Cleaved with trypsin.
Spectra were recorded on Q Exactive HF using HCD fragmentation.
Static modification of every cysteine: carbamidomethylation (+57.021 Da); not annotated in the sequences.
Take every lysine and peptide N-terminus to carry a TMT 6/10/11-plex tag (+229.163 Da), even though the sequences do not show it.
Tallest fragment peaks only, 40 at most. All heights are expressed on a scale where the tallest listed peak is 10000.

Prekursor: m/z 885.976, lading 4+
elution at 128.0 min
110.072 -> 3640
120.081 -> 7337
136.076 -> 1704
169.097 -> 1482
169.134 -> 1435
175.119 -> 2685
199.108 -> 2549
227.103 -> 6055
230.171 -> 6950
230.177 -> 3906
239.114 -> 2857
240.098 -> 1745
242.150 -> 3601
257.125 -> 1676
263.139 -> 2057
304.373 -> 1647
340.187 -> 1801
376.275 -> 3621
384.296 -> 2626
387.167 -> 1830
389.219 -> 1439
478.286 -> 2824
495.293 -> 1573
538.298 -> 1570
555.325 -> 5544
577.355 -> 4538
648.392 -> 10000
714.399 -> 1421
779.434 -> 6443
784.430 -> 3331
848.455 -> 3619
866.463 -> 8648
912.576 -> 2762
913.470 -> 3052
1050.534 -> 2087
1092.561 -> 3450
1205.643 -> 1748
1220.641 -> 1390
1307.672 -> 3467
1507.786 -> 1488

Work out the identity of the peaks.
imm(H) = 110.072, imm(F) = 120.081, y1 = 175.119, internal-PE-CO = 199.108, internal-PE = 227.103, whole tag = 230.171, internal-IQ = 242.150, internal-QQ = 257.125, internal-PEL = 340.187, internal-AMSP = 387.167, internal-QFL = 389.219, b2 = 478.286, y5-NH3 = 538.298, y5 = 555.325, b3 = 577.355, b4 = 648.392, b5 = 779.434, y7 = 784.430, b6-H2O = 848.455, b6 = 866.463, y8 = 913.470, y9 = 1050.534, b8 = 1092.561, b9 = 1205.643, y11 = 1220.641, y12 = 1307.672, y14 = 1507.786

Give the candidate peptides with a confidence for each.
FTVAMSPELIQQFLQATVSGLHETQPPSVR
Confidence in the match: 0.99

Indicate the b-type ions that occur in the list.
b2, b3, b4, b5, b6, b8 and b9.

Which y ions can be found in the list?
y1, y5, y7, y8, y9, y11, y12 and y14.

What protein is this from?
Importin-9 (IPO9, Q96P70), residues 505 to 534.